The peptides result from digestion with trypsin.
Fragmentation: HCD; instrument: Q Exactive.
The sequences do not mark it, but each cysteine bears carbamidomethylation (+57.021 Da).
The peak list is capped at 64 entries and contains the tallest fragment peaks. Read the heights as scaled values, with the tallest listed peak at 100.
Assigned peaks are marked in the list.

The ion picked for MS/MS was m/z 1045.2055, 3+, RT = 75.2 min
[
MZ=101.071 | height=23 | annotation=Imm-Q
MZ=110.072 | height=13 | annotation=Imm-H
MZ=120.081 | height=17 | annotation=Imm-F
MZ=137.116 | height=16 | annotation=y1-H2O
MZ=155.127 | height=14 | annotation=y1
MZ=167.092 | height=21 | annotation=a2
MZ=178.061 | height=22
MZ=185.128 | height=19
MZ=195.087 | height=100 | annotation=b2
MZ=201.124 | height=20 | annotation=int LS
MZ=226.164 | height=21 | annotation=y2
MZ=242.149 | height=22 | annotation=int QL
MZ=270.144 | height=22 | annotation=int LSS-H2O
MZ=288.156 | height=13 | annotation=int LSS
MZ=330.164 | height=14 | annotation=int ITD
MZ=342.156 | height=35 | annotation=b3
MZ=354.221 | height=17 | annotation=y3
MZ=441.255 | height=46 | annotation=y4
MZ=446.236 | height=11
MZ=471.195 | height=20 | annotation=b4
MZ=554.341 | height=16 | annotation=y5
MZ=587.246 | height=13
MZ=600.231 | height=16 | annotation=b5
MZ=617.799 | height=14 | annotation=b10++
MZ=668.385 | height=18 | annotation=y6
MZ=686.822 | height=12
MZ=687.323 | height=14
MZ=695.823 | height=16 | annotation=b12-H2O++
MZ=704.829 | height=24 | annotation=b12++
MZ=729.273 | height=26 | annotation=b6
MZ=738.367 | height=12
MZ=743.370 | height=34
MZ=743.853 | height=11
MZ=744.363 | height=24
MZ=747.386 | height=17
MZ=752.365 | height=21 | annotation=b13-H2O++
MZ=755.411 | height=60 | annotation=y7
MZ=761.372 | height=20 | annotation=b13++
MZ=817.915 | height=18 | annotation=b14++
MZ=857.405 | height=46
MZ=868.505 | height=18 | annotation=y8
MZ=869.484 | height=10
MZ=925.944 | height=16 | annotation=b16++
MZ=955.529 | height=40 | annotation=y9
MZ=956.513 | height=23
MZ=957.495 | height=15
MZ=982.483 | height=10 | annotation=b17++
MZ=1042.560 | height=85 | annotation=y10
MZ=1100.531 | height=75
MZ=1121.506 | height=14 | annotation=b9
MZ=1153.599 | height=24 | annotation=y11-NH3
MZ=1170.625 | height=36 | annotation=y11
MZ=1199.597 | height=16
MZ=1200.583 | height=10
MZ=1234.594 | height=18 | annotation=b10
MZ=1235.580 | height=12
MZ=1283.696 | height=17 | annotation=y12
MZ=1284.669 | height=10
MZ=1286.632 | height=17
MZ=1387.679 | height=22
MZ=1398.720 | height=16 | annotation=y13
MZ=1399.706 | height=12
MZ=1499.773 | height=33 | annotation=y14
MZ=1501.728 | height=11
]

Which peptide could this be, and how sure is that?
GHFEEEK(+8)QQLSSLITDLQSSISNLSQAK(+8) 0.99

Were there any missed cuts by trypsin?
Missed sites: 0.

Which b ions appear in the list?
b2, b3, b4, b5, b6, b9, b10, b12, b13, b14, b16 and b17.

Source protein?
Nuclear mitotic apparatus protein 1 (NUMA1, Q14980), residues 455 to 482.